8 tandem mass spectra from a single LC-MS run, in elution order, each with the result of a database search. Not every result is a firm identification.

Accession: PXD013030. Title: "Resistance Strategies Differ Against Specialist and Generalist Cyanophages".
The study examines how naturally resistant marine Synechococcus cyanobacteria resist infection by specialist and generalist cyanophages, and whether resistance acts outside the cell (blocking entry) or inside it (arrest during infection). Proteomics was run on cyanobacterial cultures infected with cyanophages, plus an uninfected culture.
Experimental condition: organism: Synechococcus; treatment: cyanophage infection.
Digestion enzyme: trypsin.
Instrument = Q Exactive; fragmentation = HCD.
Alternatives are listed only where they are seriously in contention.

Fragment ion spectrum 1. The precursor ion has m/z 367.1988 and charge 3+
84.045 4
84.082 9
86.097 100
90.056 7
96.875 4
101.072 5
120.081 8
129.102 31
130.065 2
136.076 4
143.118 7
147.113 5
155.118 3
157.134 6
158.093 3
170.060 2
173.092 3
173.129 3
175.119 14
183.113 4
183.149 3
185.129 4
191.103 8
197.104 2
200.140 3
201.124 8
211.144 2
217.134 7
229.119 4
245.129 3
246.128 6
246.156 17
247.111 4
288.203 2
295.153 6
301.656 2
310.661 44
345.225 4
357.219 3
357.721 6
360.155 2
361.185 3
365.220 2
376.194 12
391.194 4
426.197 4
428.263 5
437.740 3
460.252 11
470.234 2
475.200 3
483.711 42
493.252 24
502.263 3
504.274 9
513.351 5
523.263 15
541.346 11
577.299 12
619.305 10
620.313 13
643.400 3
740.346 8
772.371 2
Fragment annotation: Q-NH3 immonium (84.05) | L/I immonium (86.10) | Q immonium (101.07) | a2+ (143.12) | y1-NH3+ (158.09) | y1+ (175.12) | y4++ (245.13) | y2+ (246.16) | y3+ (361.19) | y8++ (493.25) | y6+ (772.37)
Possible sequences:
  IGRPWQDAR via the M+1 peak (85%)
PTMs: none; Calculated mass: 1097.5730 Da; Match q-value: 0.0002; Neutral mass: 1098.575 Da (M+1 peak); Residues whose order the peaks leave open: G2-R3, P4-W5

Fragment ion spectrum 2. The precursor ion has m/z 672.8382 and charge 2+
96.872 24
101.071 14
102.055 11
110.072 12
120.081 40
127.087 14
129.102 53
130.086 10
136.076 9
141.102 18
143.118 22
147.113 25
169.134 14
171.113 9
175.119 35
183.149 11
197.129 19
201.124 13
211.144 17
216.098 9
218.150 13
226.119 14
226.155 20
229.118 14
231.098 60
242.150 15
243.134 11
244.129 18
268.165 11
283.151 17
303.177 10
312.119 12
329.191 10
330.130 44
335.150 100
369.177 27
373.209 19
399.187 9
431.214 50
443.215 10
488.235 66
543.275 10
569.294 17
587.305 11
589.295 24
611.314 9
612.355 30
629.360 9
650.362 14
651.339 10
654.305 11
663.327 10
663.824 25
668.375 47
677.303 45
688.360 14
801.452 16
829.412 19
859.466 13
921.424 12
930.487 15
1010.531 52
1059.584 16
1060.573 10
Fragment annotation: y1+ (175.12) | y2+ (335.15) | int(PVSN(deam)) (399.19) | b6-H2O+ (650.36) | b6-NH3+ (651.34) | b6+ (668.38) | y6+ (677.30) | b10+ (1010.53)
Possible sequences:
  RIPVSN(deam)GGIDC(cam)R (45%)
Neutral mass: 1343.662 Da

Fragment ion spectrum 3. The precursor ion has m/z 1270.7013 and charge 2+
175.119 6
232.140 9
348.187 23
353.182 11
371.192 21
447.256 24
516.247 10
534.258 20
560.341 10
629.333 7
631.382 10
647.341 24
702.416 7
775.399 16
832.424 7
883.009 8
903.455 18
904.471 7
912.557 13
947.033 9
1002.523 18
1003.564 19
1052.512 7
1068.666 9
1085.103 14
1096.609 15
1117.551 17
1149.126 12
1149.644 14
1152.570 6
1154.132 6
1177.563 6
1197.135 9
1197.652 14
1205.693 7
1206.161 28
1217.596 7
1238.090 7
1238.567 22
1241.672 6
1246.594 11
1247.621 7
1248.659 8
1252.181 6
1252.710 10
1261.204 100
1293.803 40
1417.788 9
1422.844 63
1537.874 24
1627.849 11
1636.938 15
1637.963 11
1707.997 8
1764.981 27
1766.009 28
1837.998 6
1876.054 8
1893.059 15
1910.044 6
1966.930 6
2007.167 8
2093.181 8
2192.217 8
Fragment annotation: y4+ (348.19) | b3-H2O+ (353.18) | b3+ (371.19) | y5+ (447.26) | b4-H2O+ (516.25) | b4+ (534.26) | y6+ (560.34) | b5-H2O+ (629.33) | y7+ (631.38) | b5+ (647.34) | y8+ (702.42) | b6+ (775.40) | b7+ (832.42) | y18++ (883.01) | b8+ (903.46) | y10+ (912.56) | y19++ (947.03) | b9+ (1002.52) | y20++ (1003.56) | y11+ (1068.67) | y21++ (1085.10) | b20++ (1096.61) | b10+ (1117.55) | y22++ (1149.13) | b23++ (1197.14) | y23++ (1205.69) | b11+ (1246.59) | p-H2O++ (1261.20) | y13+ (1293.80) | y14+ (1422.84) | y15+ (1537.87) | b14+ (1627.85) | y16+ (1636.94) | y17+ (1708.00) | y18+ (1764.98) | b16+ (1838.00) | y19-NH3+ (1876.05) | y19+ (1893.06) | b20+ (2192.22)
Possible sequences:
  ELQYLQGAVDEPKRPLAAIVGGSK via the M+1 peak (99%)
PTMs: none; Calculated mass: 2538.3806 Da; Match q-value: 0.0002; Neutral mass: 2539.388 Da (M+1 peak); Residues whose order the peaks leave open: P12-K13, P15-L16, G21-S23

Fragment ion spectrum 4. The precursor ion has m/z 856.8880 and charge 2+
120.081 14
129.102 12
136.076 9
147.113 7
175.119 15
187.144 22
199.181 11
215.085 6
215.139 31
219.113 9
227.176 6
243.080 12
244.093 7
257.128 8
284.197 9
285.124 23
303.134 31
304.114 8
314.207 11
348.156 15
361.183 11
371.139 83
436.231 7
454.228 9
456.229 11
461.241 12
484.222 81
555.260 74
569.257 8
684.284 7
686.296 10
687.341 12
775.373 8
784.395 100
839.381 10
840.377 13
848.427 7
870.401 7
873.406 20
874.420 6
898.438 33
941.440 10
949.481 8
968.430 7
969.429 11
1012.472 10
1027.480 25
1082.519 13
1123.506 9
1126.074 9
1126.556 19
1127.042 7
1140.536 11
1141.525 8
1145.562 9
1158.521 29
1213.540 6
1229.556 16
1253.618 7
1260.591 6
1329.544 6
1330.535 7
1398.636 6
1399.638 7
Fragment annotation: y1+ (175.12) | a2+ (215.09) | b2+ (243.08) | int(EN) (244.09) | y3+ (361.18) | b3+ (371.14) | a4+ (456.23) | b4+ (484.22) | b5+ (555.26) | b6+ (686.30) | y6+ (687.34) | y7+ (784.40) | y8+ (898.44) | y9+ (1027.48) | y10+ (1158.52) | y11+ (1229.56)
Possible sequences:
  C(pyrocam)VQLAMENPPTQGER (75%)
Neutral mass: 1711.761 Da

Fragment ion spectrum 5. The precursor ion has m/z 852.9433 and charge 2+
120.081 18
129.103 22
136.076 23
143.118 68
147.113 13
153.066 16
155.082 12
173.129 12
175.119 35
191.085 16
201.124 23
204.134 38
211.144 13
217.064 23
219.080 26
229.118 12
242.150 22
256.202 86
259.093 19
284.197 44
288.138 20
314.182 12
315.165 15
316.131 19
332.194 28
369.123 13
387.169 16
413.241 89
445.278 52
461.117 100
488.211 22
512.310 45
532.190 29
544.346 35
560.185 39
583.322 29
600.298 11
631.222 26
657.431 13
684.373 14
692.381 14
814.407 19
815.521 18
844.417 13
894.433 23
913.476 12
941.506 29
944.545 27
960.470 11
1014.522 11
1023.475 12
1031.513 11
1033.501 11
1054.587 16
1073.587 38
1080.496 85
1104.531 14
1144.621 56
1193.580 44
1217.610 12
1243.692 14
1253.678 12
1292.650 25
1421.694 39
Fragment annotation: F immonium (120.08) | a1+ (143.12) | y1+ (175.12) | a2+ (256.20) | b2+ (284.20) | b3+ (413.24) | b4+ (512.31) | y5+ (692.38) | y7+ (894.43) | y8+ (1023.48) | y9+ (1080.50) | y10+ (1193.58) | y11+ (1292.65) | y12+ (1421.69)
Possible sequences:
  (cam)-LLEVLGESDIQEFR (70%)
Neutral mass: 1703.872 Da

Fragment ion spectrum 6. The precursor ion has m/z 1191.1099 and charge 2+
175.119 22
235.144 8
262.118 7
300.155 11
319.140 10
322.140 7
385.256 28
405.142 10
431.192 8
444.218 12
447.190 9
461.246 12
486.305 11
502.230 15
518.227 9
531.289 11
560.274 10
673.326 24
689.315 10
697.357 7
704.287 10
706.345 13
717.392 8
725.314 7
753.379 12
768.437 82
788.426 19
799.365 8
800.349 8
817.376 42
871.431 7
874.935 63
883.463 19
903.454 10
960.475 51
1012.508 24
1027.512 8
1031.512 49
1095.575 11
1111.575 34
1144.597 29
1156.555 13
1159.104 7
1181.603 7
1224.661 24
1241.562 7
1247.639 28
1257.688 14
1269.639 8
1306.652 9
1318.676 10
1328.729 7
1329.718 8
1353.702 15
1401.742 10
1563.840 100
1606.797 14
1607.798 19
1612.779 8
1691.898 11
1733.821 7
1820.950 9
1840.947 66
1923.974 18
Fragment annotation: y1+ (175.12) | b3+ (300.16) | y3+ (385.26) | int(M(ox)EQ) (405.14) | int(GELM(ox)) (447.19) | y4+ (486.31) | int(LM(ox)EQ) (518.23) | b5+ (560.27) | b6+ (689.32) | b7-CH4SO+ (753.38) | y7+ (768.44) | b7-H2O+ (799.37) | b7-NH3+ (800.35) | b7+ (817.38) | y8+ (883.46) | y9+ (1012.51) | b9+ (1027.51) | y10+ (1111.58) | b10+ (1156.56) | p-H2O++ (1181.60) | y11+ (1224.66) | b11+ (1269.64) | y12+ (1353.70) | y14+ (1563.84) | b14+ (1612.78) | y15+ (1691.90) | y16+ (1820.95)
Possible sequences:
  IGELM(ox)EQPLEIVEDPNATPLR via the M+1 peak (99%)
PTMs: oxidation on M5; Calculated mass: 2379.1992 Da; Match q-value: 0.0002; Neutral mass: 2380.205 Da (M+1 peak); Residues whose order the peaks leave open: I1-E3, L4-M5, P8-L9, P15-A17, P19-L20

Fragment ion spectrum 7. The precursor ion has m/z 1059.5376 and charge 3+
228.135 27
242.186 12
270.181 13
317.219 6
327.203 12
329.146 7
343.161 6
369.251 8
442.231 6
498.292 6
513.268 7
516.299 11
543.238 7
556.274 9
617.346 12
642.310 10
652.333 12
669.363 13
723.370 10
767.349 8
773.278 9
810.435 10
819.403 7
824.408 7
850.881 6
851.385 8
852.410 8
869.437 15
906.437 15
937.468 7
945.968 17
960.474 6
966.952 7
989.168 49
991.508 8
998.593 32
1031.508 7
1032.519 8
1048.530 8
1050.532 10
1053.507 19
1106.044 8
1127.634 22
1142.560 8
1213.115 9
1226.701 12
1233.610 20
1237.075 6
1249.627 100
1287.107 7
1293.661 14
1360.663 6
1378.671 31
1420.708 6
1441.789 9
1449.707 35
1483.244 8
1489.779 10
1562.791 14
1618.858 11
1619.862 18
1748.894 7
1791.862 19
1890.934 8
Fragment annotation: y3+ (317.22) | b9-CH4SO+ (810.44) | y10+ (998.59) | y11+ (1127.63) | y12+ (1226.70) | y14+ (1441.79)
Possible sequences:
  LTLPM(ox)SGTGSAAM(ox)EATLANTVEPGDTVLVAVK (35%)
Neutral mass: 3175.591 Da

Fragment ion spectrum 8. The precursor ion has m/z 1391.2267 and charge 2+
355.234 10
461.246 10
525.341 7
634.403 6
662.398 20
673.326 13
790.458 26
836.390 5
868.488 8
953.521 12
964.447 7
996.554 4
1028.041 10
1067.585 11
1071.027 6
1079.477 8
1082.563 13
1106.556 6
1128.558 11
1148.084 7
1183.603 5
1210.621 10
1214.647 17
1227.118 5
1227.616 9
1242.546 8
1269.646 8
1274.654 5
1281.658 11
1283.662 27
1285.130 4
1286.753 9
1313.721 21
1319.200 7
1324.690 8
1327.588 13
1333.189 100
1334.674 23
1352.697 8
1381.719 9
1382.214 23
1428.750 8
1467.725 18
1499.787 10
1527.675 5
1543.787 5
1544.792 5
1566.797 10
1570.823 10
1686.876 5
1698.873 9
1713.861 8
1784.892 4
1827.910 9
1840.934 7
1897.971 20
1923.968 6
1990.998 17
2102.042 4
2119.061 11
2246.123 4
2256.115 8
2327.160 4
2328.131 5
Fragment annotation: b3+ (355.23) | b5+ (525.34) | a6+ (634.40) | b6+ (662.40) | b7+ (790.46) | y8+ (868.49) | b8+ (953.52) | y9+ (996.55) | y10+ (1067.59) | b9+ (1082.56) | y20++ (1128.56) | b20++ (1148.08) | b21++ (1183.60) | b10+ (1210.62) | y11+ (1214.65) | b22++ (1227.12) | b22++ isotope (1227.62) | b23-H2O++ (1274.65) | b11+ (1281.66) | b23++ (1283.66) | y12+ (1313.72) | b24-NH3++ (1324.69) | b24++ (1333.19) | b12-H2O+ (1334.67) | b12+ (1352.70) | p-H2O++ (1381.72) | p-NH3++ (1382.21) | y13+ (1428.75) | b13+ (1467.73) | y14+ (1499.79) | b14+ (1566.80) | y15+ (1570.82) | y16+ (1698.87) | b15+ (1713.86) | b16+ (1784.89) | y17+ (1827.91) | y18+ (1991.00) | y19+ (2119.06) | y20+ (2256.12) | y21+ (2327.16)
Possible sequences:
  LLQVAHQYEQAADVFAQRPEASLVP via the M+1 peak (99%)
PTMs: none; Calculated mass: 2779.4293 Da; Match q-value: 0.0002; Neutral mass: 2780.439 Da (M+1 peak); Residues whose order the peaks leave open: L1-Q3, R18-E20